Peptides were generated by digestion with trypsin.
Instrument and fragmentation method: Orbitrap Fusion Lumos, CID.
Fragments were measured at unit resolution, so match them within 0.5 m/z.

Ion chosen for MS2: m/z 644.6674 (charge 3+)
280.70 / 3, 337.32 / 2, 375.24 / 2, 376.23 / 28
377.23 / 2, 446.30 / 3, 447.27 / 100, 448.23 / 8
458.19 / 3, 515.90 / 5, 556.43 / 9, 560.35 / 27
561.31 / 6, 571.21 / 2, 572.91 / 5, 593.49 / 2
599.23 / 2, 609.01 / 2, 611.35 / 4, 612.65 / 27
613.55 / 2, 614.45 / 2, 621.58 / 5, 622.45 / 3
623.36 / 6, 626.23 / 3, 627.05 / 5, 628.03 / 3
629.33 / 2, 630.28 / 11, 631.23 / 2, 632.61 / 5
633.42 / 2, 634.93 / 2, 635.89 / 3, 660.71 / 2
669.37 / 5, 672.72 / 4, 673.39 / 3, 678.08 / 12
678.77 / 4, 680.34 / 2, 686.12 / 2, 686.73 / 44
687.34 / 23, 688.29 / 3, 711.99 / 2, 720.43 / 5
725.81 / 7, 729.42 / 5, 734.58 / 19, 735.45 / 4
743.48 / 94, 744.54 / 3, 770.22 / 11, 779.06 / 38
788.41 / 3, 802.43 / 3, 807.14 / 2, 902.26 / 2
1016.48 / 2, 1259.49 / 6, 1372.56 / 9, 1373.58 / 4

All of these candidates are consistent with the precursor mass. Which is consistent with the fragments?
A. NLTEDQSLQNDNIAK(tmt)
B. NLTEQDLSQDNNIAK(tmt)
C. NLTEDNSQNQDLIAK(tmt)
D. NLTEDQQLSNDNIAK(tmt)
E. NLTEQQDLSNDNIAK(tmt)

C, which is NLTEDNSQNQDLIAK(tmt). Matches (b and y ions) = 12 for A, 11 for B, 18 for C, 10 for D and 9 for E.

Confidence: secure
Annotation: y1 +K(tmt) (376.23), y2 +A (447.27), y3 +I (560.35), y3^2 (280.70), y4 +L (673.39), y5 +D (788.41), y7^2 +NQ (515.90), y9^2 +SQ (623.36), y12^2 +EDN (802.43), b4 (458.19), b6 +DN (687.34), b8 +SQ (902.26), b9 +N (1016.48), b10^2 +Q (572.91), b11 +D (1259.49), b11^2 (630.28), b12 +L (1372.56), b12^2 (686.73), b13^2 +I (743.48), b14^2 +A (779.06), b12-H2O^2 (678.08), b13-H2O^2 (734.58), b14-H2O^2 or b14-NH3^2 (770.22), y1 iso1 (377.23), y2 iso1 (448.23), y3 iso1 (561.31), b6 iso1 (688.29), b12 iso1 (1373.58)